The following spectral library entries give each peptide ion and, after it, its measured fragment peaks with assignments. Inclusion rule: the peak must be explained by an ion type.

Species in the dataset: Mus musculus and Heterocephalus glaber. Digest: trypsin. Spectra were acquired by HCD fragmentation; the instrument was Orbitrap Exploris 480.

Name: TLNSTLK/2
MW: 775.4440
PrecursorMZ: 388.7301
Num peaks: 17
129.102 16 y1-H2O
130.087 5 y1-NH3
147.113 14 y1
187.144 100 a2
202.083 8 internal NS
215.139 13 b2
260.197 11 y2
285.120 16 internal NST-H2O
303.131 5 internal NST
361.242 8 y3
379.728 3 prec-H2O^2
398.205 8 b4-H2O
448.277 14 y4
544.309 6 y5-H2O
545.297 12 y5-NH3
562.319 86 y5
675.404 22 y6
Certainty: confident, 99%

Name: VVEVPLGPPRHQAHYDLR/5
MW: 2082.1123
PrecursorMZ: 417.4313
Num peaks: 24
110.072 27 Imm-H
171.150 30 a2
175.120 24 y1
199.145 34 b2
201.124 34 internal VE-CO
229.119 19 internal VE
288.204 100 y2
328.188 36 b3
352.179 9 y5^2
425.241 15 internal VEVP
427.255 25 b4
463.914 29 y11^3
482.917 64 y12^3
520.615 11 y13^3
524.304 10 b5
552.967 14 y14^3
566.299 22 y4
646.839 47 y10^2
695.367 15 y11^2
703.356 19 y5
723.869 47 y12^2
724.374 51 y12^2 M+1
774.392 14 y6
780.418 27 y13^2
Certainty: confident, 99%

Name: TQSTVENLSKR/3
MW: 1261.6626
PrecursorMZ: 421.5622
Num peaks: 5
175.119 50 y1
517.289 44 y9^2
617.372 59 y5
746.412 100 y6
845.488 90 y7
Certainty: confident, 99%